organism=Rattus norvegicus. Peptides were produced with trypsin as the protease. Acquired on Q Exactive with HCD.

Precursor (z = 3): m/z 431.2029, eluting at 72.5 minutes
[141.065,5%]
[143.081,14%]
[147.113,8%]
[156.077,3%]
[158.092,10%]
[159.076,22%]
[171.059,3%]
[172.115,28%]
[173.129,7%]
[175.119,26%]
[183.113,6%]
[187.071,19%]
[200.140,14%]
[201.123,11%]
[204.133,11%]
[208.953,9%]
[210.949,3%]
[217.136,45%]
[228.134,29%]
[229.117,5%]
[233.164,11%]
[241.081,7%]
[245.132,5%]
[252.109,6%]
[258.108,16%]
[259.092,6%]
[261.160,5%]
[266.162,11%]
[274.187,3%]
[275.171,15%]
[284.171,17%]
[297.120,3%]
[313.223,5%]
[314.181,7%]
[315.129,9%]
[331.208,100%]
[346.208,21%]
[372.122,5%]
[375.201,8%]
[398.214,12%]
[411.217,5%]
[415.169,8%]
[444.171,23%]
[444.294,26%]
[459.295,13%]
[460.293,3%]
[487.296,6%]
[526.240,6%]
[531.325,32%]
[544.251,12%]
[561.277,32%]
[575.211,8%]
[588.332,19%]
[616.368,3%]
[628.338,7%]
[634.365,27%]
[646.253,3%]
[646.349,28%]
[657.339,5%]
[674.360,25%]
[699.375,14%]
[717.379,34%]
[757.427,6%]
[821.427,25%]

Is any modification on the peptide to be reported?
Nope.

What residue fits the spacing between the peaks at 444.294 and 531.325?
The observed gap, 87.031, agrees with the residue mass of serine (S), 87.032.

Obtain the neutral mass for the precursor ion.
Take the m/z, subtract 1.00728, multiply what remains by 3, and you get 1290.587 Da.

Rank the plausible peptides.
DAQEMADSLGVR - very strong, 99%

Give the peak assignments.
331.21: y3, 531.33: y5, 646.35: y6, 175.12: y1, 444.29: y4, 444.17: b4, 159.08: a2, 187.07: b2, 258.11: int(QE), 699.38: y7-H2O, 201.12: int(SL), 266.16: y5++, 158.09: y1-NH3, 315.13: b3, 575.21: b5, 628.34: y6-H2O, 314.18: y3-NH3, 173.13: int(SL-CO), 183.11: int(SL-H2O), 646.25: b6, 297.12: b3-H2O, 274.19: y2
Further peaks fit a co-eluting peptide: MIGGLFIYNHK, charge 3, m/z 431.57; its peaks: 147.11: y1, 245.13: b2, 284.17: y2, 398.21: y3, 561.28: y4, 674.36: y5, 821.43: y6